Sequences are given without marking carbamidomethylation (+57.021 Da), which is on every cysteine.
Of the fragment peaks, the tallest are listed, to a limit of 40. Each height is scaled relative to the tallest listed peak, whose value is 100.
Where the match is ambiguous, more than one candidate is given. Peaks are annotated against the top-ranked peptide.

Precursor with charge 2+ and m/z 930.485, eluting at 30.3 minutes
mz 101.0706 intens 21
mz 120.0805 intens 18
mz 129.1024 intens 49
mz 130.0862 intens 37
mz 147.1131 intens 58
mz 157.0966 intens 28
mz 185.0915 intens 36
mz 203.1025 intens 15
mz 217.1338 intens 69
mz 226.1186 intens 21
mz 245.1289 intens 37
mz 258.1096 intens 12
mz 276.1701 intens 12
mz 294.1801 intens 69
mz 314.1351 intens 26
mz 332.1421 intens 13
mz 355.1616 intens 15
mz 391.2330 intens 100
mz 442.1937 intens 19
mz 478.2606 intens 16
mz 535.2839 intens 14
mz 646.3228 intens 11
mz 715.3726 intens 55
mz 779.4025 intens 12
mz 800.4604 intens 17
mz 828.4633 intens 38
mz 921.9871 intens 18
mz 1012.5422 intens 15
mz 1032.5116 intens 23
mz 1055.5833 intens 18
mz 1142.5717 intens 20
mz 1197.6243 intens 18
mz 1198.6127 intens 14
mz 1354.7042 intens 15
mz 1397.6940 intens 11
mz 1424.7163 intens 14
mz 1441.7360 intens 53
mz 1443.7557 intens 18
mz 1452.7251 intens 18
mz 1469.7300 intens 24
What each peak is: 147.1131 -> y1 +K, 294.1801 -> y2 +F, 391.2330 -> y3 +P, 478.2606 -> y4 +S, 535.2839 -> y5 +G, 1032.5116 -> y10, 203.1025 -> b2 +TT, 332.1421 -> b3 +E, 715.3726 -> b6 +INR, 828.4633 -> b7 +L, 1012.5422 -> b9 +PS, 1197.6243 -> b11 +AN, 1469.7300 -> b14 +QGS, 129.1024 -> y1-H2O, 130.0862 -> y1-NH3, 276.1701 -> y2-H2O, 646.3228 -> y6-NH3, 185.0915 -> b2-H2O, 314.1351 -> b3-H2O, 1452.7251 -> b14-NH3, 800.4604 -> a7, 1441.7360 -> a14, 217.1338 -> PF-CO internal, 245.1289 -> PF internal, 101.0706 -> immonium Q, 120.0805 -> immonium F
Peptide candidates:
* TTEINRLPSANQGSPFK (99%)
Mods: none
Elemental formula: C80H130N24O27
Calculated mass: 1858.9537 Da
Bonds covered: 11 of 16
Residues the ladder does not order: I4-R6, P8-S9, A10-N11

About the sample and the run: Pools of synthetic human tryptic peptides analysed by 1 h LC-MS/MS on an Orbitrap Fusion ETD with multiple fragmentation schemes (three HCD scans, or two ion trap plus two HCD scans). Sample conditions: run type: standard. Fragmentation used: HCD. Sample: chemically synthesised peptides.